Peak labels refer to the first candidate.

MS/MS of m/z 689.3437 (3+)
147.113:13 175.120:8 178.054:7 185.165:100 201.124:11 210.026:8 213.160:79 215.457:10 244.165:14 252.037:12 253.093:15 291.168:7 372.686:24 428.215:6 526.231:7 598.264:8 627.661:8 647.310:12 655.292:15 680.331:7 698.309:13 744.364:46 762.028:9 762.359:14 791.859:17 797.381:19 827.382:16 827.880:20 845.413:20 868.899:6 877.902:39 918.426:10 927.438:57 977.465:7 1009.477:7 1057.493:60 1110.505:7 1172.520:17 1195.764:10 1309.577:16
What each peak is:
185.165	a2
213.160	b2
1057.493	y11
927.438	y19²⁺
744.364	y8
877.902	y18²⁺
372.686	y8²⁺
827.880	y17²⁺ iso1
845.413	y9
1172.520	y12
791.859	y16²⁺
1309.577	y13
827.382	y17²⁺
655.292	y13²⁺
253.093	internal-HD
147.113	y1
647.310	y7
201.124	internal-VT
918.426	y19-H2O²⁺
291.168	y3
868.899	y18-H2O²⁺
Match: LVVTASSVHDPDTPGGNQGSK (0.99)
Chemical formula: C86H140N26O33; Monoisotopic mass: 2065.0076 Da; Precursor mass error: +0.8 ppm; Share of listed intensity explained: 77%; Cleavages seen: 12 of 20; Source protein: protochlorophyllide reductase (Esi_0290_0015, D7FVG7); Residues: 165-185; Organism: Ectocarpus siliculosus; Observed mass: 2065.009 Da

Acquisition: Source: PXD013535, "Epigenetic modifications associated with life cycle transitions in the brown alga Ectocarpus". Sample organism: Ectocarpus siliculosus. Experimental condition: strain: Ec32; material: histones from isolated nuclei; extract: acid-extracted histones, SDS-PAGE gel band, protease digest. The peptides come from proteins digested with trypsin. The mass spectrometer used was Q Exactive HF-X, with HCD as the fragmentation method.